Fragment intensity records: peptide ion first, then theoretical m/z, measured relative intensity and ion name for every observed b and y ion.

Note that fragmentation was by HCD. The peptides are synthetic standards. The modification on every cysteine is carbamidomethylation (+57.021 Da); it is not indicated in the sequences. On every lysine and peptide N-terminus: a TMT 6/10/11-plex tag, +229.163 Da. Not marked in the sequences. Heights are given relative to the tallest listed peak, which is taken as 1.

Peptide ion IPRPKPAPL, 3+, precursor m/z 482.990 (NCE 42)
Mz 132.102 Int 0.01 [y1]
Mz 229.155 Int 1.00 [y2]
Mz 298.708 Int 0.11 [b3++]
Mz 300.192 Int 0.05 [y3]
Mz 343.254 Int 0.74 [b1]
Mz 347.234 Int 0.01 [b4++]
Mz 397.245 Int 0.05 [y4]
Mz 426.281 Int 0.02 [y6++]
Mz 525.863 Int 0.01 [b5++]
Mz 552.858 Int 0.31 [y8++]
Mz 574.389 Int 0.02 [b6++]
Mz 596.408 Int 0.06 [b3]
Mz 609.908 Int 0.07 [b7++]
Mz 693.461 Int 0.08 [b4]
Mz 754.502 Int 0.01 [y5]
Mz 851.555 Int 0.07 [y6]
Mz 1104.709 Int 0.03 [y8]

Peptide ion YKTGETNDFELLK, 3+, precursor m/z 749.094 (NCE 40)
Mz 366.247 Int 0.01 [y4++]
Mz 375.749 Int 0.05 [b2++]
Mz 376.276 Int 0.56 [y1]
Mz 393.234 Int 0.09 [b1]
Mz 426.273 Int 0.04 [b3++]
Mz 454.784 Int 0.05 [b4++]
Mz 489.360 Int 0.41 [y2]
Mz 519.305 Int 0.20 [b5++]
Mz 569.829 Int 0.06 [b6++]
Mz 602.444 Int 0.31 [y3]
Mz 604.840 Int 0.02 [y8++]
Mz 626.851 Int 0.14 [b7++]
Mz 684.364 Int 1.00 [b8++]
Mz 731.486 Int 0.17 [y4]
Mz 750.491 Int 0.05 [b2]
Mz 757.898 Int 0.18 [b9++]
Mz 822.419 Int 0.31 [b10++]
Mz 851.539 Int 0.03 [b3]
Mz 878.555 Int 0.18 [y5]
Mz 878.962 Int 0.06 [b11++]
Mz 908.561 Int 0.02 [b4]
Mz 927.025 Int 0.02 [y12++]
Mz 935.504 Int 0.02 [b12++]
Mz 993.582 Int 0.06 [y6]
Mz 1037.603 Int 0.07 [b5]
Mz 1107.625 Int 0.03 [y7]
Mz 1208.672 Int 0.04 [y8]
Mz 1252.694 Int 0.03 [b7]
Mz 1367.721 Int 0.08 [b8]
Mz 1394.736 Int 0.02 [y10]
Mz 1495.784 Int 0.03 [y11]
Mz 1514.789 Int 0.01 [b9]
Mz 1643.832 Int 0.03 [b10]

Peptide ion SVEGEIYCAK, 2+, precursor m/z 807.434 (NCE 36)
Mz 317.202 Int 0.83 [b1]
Mz 376.276 Int 1.00 [y1]
Mz 416.271 Int 0.20 [b2]
Mz 447.313 Int 0.40 [y2]
Mz 545.313 Int 0.54 [b3]
Mz 607.344 Int 0.69 [y3]
Mz 731.377 Int 0.88 [b5]
Mz 770.407 Int 0.70 [y4]
Mz 844.461 Int 0.77 [b6]
Mz 883.491 Int 0.18 [y5]
Mz 1007.525 Int 0.19 [b7]
Mz 1069.555 Int 0.55 [y7]
Mz 1167.555 Int 0.15 [b8]
Mz 1198.598 Int 0.49 [y8]
Mz 1238.592 Int 0.21 [b9]
Mz 1297.666 Int 0.17 [y9]

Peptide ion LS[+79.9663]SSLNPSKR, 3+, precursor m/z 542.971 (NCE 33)
Mz 175.119 Int 0.40 [y1]
Mz 266.692 Int 0.01 [y2++]
Mz 343.254 Int 0.20 [b1]
Mz 358.734 Int 0.44 [y4++]
Mz 415.756 Int 0.21 [y5++]
Mz 472.298 Int 0.13 [y6++]
Mz 515.814 Int 0.16 [y7++]
Mz 559.330 Int 1.00 [y8++]
Mz 642.829 Int 0.06 [y9++]
Mz 684.317 Int 0.05 [b4]
Mz 716.462 Int 0.07 [y4]
Mz 726.897 Int 0.14 [b9++]
Mz 797.401 Int 0.03 [b5]
Mz 911.444 Int 0.07 [b6]

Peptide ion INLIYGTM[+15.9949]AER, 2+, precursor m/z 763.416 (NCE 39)
Mz 175.119 Int 0.91 [y1]
Mz 304.162 Int 0.05 [y2]
Mz 343.254 Int 0.64 [b1]
Mz 375.199 Int 0.18 [y3]
Mz 457.297 Int 0.77 [b2]
Mz 570.381 Int 0.95 [b3]
Mz 683.465 Int 1.00 [b4]
Mz 846.529 Int 0.32 [b5]
Mz 903.550 Int 0.18 [b6]
Mz 1004.598 Int 0.18 [b7]
Mz 1183.578 Int 0.05 [y10]

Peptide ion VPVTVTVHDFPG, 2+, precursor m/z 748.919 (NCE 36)
Mz 173.092 Int 0.24 [y2]
Mz 320.160 Int 0.08 [y3]
Mz 329.239 Int 0.52 [b1]
Mz 426.291 Int 0.02 [b2]
Mz 525.360 Int 0.17 [b3]
Mz 531.829 Int 0.19 [b8++]
Mz 572.246 Int 0.07 [y5]
Mz 589.343 Int 1.00 [b9++]
Mz 626.407 Int 0.36 [b4]
Mz 662.877 Int 0.06 [b10++]
Mz 711.403 Int 0.03 [b11++]
Mz 725.476 Int 0.36 [b5]
Mz 826.524 Int 0.76 [b6]
Mz 925.592 Int 0.56 [b7]
Mz 1062.651 Int 0.01 [b8]
Mz 1168.600 Int 0.03 [y11]
Mz 1177.678 Int 0.05 [b9]

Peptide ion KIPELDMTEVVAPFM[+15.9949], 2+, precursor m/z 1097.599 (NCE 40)
Mz 166.053 Int 0.49 [y1]
Mz 313.122 Int 0.76 [y2]
Mz 410.174 Int 0.62 [y3]
Mz 481.212 Int 0.14 [y4]
Mz 587.428 Int 1.00 [b1]
Mz 643.383 Int 0.31 [b7++]
Mz 693.907 Int 0.33 [b8++]
Mz 700.512 Int 0.49 [b2]
Mz 758.428 Int 0.40 [b9++]
Mz 807.962 Int 0.03 [b10++]
Mz 926.608 Int 0.09 [b4]
Mz 1039.692 Int 0.03 [b5]
Mz 1154.719 Int 0.13 [b6]
Mz 1285.759 Int 0.02 [b7]
Mz 1386.807 Int 0.02 [b8]
Mz 1515.849 Int 0.03 [b9]

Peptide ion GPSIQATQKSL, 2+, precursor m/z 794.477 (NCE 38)
Mz 287.192 Int 1.00 [b1]
Mz 384.244 Int 0.11 [b2]
Mz 471.276 Int 0.63 [b3]
Mz 576.392 Int 0.62 [y3]
Mz 584.361 Int 0.70 [b4]
Mz 651.385 Int 0.09 [y10++]
Mz 685.414 Int 0.81 [b9++]
Mz 704.450 Int 0.43 [y4]
Mz 712.419 Int 0.79 [b5]
Mz 728.930 Int 0.45 [b10++]
Mz 783.456 Int 0.54 [b6]
Mz 805.498 Int 0.62 [y5]
Mz 876.535 Int 0.65 [y6]
Mz 884.504 Int 0.33 [b7]
Mz 1004.594 Int 0.53 [y7]
Mz 1012.562 Int 0.28 [b8]
Mz 1117.678 Int 0.11 [y8]
Mz 1204.710 Int 0.06 [y9]
Mz 1301.763 Int 0.30 [y10]

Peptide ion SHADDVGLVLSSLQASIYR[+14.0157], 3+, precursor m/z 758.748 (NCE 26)
Mz 189.135 Int 0.04 [y1]
Mz 352.198 Int 0.08 [y2]
Mz 378.180 Int 0.09 [b5++]
Mz 427.714 Int 0.08 [b6++]
Mz 454.261 Int 0.01 [b2]
Mz 456.225 Int 0.74 [b7++]
Mz 465.282 Int 0.04 [y3]
Mz 512.767 Int 1.00 [b8++]
Mz 519.783 Int 0.02 [y9++]
Mz 552.314 Int 0.16 [y4]
Mz 562.301 Int 0.80 [b9++]
Mz 576.325 Int 0.02 [y10++]
Mz 618.843 Int 0.22 [b10++]
Mz 623.351 Int 0.21 [y5]
Mz 625.859 Int 0.01 [y11++]
Mz 640.325 Int 0.02 [b4]
Mz 662.359 Int 0.09 [b11++]
Mz 705.875 Int 0.01 [b12++]
Mz 751.410 Int 0.31 [y6]
Mz 755.352 Int 0.02 [b5]
Mz 826.446 Int 0.05 [b14++]
Mz 854.421 Int 0.04 [b6]
Mz 861.965 Int 0.04 [b15++]
Mz 864.494 Int 0.13 [y7]
Mz 911.442 Int 0.07 [b7]
Mz 951.526 Int 0.18 [y8]
Mz 1024.526 Int 0.11 [b8]
Mz 1038.558 Int 0.32 [y9]
Mz 1123.594 Int 0.08 [b9]
Mz 1151.642 Int 0.19 [y10]
Mz 1236.679 Int 0.02 [b10]
Mz 1250.710 Int 0.05 [y11]

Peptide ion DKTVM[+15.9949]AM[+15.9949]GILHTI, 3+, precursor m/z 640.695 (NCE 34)
Mz 132.102 Int 0.07 [y1]
Mz 233.150 Int 0.41 [y2]
Mz 345.197 Int 0.28 [b1]
Mz 351.731 Int 0.06 [b2++]
Mz 370.208 Int 0.60 [y3]
Mz 402.255 Int 0.16 [b3++]
Mz 451.789 Int 0.41 [b4++]
Mz 483.293 Int 0.07 [y4]
Mz 525.307 Int 0.28 [b5++]
Mz 560.825 Int 0.46 [b6++]
Mz 634.343 Int 0.34 [b7++]
Mz 653.398 Int 0.01 [y6]
Mz 662.854 Int 1.00 [b8++]
Mz 719.396 Int 0.85 [b9++]
Mz 775.938 Int 0.53 [b10++]
Mz 902.571 Int 0.03 [b4]

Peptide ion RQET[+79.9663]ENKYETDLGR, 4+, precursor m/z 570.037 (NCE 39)
Mz 175.119 Int 0.29 [y1]
Mz 193.639 Int 0.08 [b1++]
Mz 232.140 Int 0.07 [y2]
Mz 257.669 Int 0.06 [b2++]
Mz 322.190 Int 0.29 [b3++]
Mz 345.224 Int 1.00 [y3]
Mz 386.271 Int 0.06 [b1]
Mz 460.251 Int 0.08 [y4]
Mz 475.581 Int 0.03 [b7+++]
Mz 485.254 Int 0.06 [y10+++]
Mz 529.936 Int 0.01 [b8+++]
Mz 561.299 Int 0.25 [y5]
Mz 572.950 Int 0.02 [b9+++]
Mz 605.835 Int 0.10 [y8++]
Mz 606.633 Int 0.10 [b10+++]
Mz 643.372 Int 0.02 [b3]
Mz 644.975 Int 0.08 [b11+++]
Mz 662.857 Int 0.17 [y9++]
Mz 690.342 Int 0.14 [y6]
Mz 727.378 Int 0.15 [y10++]
Mz 853.405 Int 0.12 [y7]

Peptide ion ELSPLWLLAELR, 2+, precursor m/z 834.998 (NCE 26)
Mz 175.119 Int 0.37 [y1]
Mz 288.203 Int 1.00 [y2]
Mz 359.213 Int 0.64 [b1]
Mz 417.246 Int 0.07 [y3]
Mz 472.297 Int 0.56 [b2]
Mz 488.283 Int 0.07 [y4]
Mz 559.329 Int 0.85 [b3]
Mz 601.367 Int 0.13 [y5]
Mz 714.451 Int 0.09 [y6]
Mz 900.530 Int 0.09 [y7]
Mz 955.545 Int 0.25 [b6]
Mz 1068.629 Int 0.25 [b7]
Mz 1110.667 Int 0.77 [y9]
Mz 1197.699 Int 0.56 [y10]
Mz 1252.750 Int 0.14 [b9]
Mz 1310.783 Int 0.61 [y11]
Mz 1381.793 Int 0.78 [b10]
Mz 1494.877 Int 0.25 [b11]

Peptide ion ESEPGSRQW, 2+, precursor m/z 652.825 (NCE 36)
Mz 205.097 Int 0.10 [y1]
Mz 333.156 Int 0.05 [y2]
Mz 446.245 Int 0.40 [b2]
Mz 486.751 Int 0.50 [b7++]
Mz 550.780 Int 0.10 [b8++]
Mz 575.287 Int 1.00 [b3]
Mz 576.289 Int 0.25 [y4]
Mz 729.362 Int 0.20 [b5]
Mz 730.363 Int 0.95 [y6]
Mz 816.394 Int 0.30 [b6]
Mz 859.406 Int 0.30 [y7]
Mz 946.438 Int 0.10 [y8]

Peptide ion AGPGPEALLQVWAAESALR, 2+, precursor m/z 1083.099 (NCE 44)
Mz 175.119 Int 0.86 [y1]
Mz 288.203 Int 0.14 [y2]
Mz 301.207 Int 1.00 [b1]
Mz 358.229 Int 0.86 [b2]
Mz 359.240 Int 0.15 [y3]
Mz 446.272 Int 0.51 [y4]
Mz 512.303 Int 0.45 [b4]
Mz 575.315 Int 0.09 [y5]
Mz 646.352 Int 0.13 [y6]
Mz 717.389 Int 0.22 [y7]
Mz 738.398 Int 0.58 [b6]
Mz 809.435 Int 0.79 [b7]
Mz 903.468 Int 0.26 [y8]
Mz 922.520 Int 0.56 [b8]
Mz 1002.537 Int 0.21 [y9]
Mz 1035.604 Int 0.27 [b9]
Mz 1130.595 Int 0.22 [y10]
Mz 1163.662 Int 0.30 [b10]
Mz 1243.679 Int 0.20 [y11]
Mz 1356.763 Int 0.13 [y12]
Mz 1427.801 Int 0.16 [y13]
Mz 1807.970 Int 0.06 [y17]
Mz 1864.992 Int 0.07 [y18]